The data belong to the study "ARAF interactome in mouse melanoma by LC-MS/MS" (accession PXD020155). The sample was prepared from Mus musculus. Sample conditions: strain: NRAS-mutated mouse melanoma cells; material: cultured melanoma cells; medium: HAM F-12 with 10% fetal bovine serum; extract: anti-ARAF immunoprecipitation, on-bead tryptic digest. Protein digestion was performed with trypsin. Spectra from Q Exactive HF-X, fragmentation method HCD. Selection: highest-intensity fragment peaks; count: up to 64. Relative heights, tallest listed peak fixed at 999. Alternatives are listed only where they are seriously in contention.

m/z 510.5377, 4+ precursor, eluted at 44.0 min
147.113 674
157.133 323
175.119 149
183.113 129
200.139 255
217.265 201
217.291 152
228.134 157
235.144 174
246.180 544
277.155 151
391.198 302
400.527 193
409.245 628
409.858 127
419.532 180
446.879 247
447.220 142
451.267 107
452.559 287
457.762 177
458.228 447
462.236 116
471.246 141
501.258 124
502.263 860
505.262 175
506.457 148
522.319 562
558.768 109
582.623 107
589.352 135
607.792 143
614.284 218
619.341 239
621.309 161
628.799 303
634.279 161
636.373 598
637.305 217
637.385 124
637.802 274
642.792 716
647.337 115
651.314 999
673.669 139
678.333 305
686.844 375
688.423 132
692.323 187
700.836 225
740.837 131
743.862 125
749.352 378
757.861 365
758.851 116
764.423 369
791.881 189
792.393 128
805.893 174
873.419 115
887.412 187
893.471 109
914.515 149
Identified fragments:
147.113	y(1) +K
589.352	y(5)
688.423	y(6) +V
914.515	y(8) +PE
457.762	y(8) 2+
157.133	a(2)
Possible sequences: {"AIHRIYGDKAPEVIESLK": "probable"}
Molecular formula: C92H151N25O27; Matched intensity: 10%; Backbone bonds with an ion: 4 of 17; Protein: Paired amphipathic helix protein Sin3b (Sin3b, Q62141); Residues: 502-519; Neutral mass: 2038.122 Da; Order taken from the database: A1-A10, P11-E12, I14-L17